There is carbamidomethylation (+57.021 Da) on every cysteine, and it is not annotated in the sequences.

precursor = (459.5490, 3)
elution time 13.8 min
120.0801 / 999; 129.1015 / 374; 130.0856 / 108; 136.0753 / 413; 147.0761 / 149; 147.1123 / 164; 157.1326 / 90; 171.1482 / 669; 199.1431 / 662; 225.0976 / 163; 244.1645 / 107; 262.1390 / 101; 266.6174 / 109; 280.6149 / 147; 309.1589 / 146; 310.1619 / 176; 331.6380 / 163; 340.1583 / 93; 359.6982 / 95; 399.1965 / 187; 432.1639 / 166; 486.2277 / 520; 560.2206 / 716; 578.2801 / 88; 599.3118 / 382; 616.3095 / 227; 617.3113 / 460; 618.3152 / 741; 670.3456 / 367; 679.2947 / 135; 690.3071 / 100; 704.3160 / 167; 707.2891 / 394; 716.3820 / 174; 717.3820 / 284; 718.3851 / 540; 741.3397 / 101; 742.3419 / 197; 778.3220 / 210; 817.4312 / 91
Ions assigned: 147.11: y1+ +K, 262.14: y2+ +D, 399.20: y3+ +H, 486.23: y4+ +S, 599.31: y5+ +I, 670.35: y6+ +A, 432.16: b3+ +CRD, 560.22: b4+ +Q, 280.61: b4++, 707.29: b5+ +F, 778.32: b6+ +A, 129.10: y1-H2O+, 130.09: y1-NH3+, 679.29: a5+, 225.10: SH internal, 120.08: immonium F
Putative peptide: CRDQFAISHDK, 99%
PTMs: only the fixed ones | Calculated monoisotopic mass: 1375.6303 Da | Error: -3.7 ppm | Matched intensity: 46% | Neutral mass: 1375.625 Da

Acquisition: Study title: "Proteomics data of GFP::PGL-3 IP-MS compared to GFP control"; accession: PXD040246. The sample under study is from Caenorhabditis elegans. Experimental condition: material: embryos; treatment: heat stress (26 °C); extract: GFP-Trap immunoprecipitation. Proteins were proteolysed with trypsin. Peptides were fragmented with HCD and the spectra were recorded on Orbitrap Exploris 480.